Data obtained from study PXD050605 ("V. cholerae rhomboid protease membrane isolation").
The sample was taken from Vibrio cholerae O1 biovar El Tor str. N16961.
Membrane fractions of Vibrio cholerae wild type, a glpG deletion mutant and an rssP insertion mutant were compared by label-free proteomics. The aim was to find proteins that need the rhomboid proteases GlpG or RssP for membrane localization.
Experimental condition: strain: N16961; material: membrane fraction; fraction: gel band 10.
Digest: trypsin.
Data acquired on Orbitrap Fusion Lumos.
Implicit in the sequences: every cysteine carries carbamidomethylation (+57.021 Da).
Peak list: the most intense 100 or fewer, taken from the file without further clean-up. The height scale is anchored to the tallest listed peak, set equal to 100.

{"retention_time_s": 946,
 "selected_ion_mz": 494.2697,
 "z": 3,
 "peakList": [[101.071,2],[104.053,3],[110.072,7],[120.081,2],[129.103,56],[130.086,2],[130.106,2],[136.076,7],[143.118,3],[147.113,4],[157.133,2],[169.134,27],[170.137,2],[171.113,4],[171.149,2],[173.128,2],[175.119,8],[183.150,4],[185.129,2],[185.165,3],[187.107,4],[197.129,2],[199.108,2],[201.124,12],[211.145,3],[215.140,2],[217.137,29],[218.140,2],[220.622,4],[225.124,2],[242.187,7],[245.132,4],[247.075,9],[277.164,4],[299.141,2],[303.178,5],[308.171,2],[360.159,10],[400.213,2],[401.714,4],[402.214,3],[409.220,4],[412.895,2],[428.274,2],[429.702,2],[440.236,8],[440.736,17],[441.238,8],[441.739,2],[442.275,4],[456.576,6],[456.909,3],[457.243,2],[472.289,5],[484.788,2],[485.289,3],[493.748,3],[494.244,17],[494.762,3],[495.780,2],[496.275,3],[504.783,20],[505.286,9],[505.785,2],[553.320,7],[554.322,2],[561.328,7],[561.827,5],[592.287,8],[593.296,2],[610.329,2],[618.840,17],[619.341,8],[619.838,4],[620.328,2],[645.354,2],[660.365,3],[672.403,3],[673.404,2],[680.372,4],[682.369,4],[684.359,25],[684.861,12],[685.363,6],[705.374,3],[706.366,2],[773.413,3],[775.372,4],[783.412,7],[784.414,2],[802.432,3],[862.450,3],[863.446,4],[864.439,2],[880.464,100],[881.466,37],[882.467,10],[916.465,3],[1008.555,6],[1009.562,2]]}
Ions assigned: y1 at 175.12, y2 at 303.18, y3 at 440.24, y3++ at 220.62, y4 at 553.32, y4++ at 277.16, y5 at 682.37, y6 at 783.41, y7 at 880.46, y7++ at 440.74, y8 at 1008.56, y8++ at 504.78, y9++ at 561.33, y10++ at 618.84, y10+++ at 412.90, y11++ at 684.36, y11+++ at 456.58, b2 at 245.13, b3 at 360.16, y7-H2O at 862.45, y7-NH3 at 863.45, y8-NH3++ at 496.28, y10-NH3++ at 610.33, a2 at 217.14, int(PT-CO) at 171.11, int(PT) at 199.11, int(IK) at 242.19, int(MD) at 247.08, int(PTEL) at 441.24, imm(Q) at 101.07, imm(M) at 104.05, imm(H) at 110.07, a2 M+1 at 218.14, y11+++ M+1 at 456.91, y11+++ M+2 at 457.24, y8++ M+1 at 505.29, y8++ M+2 at 505.79, y4 M+1 at 554.32, y9++ M+1 at 561.83, y10++ M+1 at 619.34, y10++ M+2 at 619.84, y11++ M+1 at 684.86, y11++ M+2 at 685.36, y6 M+1 at 784.41, y7 M+1 at 881.47, y7 M+2 at 882.47, y8 M+1 at 1009.56
Top candidate: IMDIKPTELHQR
Match confidence: high, 99%
Could also be: n/a
Modifications: none
Calculated monoisotopic mass: 1479.7868 Da
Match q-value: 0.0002
Order not shown by the fragments: none